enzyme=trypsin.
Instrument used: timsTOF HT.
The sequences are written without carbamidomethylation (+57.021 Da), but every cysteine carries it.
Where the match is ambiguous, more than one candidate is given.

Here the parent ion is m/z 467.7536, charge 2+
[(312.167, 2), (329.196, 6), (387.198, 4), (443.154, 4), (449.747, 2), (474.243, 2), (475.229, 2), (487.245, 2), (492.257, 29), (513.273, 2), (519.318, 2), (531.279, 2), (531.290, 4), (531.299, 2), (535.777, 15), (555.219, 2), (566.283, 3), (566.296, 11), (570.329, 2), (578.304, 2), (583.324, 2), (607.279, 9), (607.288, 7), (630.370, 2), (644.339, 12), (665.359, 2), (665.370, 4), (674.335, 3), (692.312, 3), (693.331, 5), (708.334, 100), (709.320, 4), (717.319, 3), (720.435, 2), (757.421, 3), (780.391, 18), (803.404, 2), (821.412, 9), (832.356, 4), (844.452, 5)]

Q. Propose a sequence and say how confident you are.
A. LITDYPGR
Match probability: 0.99

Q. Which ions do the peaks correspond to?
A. [(312.167, "y3-NH3"), (329.196, "y3"), (475.229, "y4-NH3"), (492.257, "y4"), (607.288, "y5"), (708.334, "y6"), (803.404, "y7-H2O"), (821.412, "y7")]
Probable second peptide in the scan: SELPESIKEPDR (3+, m/z 467.24): y3 387.198, y5 644.339, y6 757.421, y7 844.452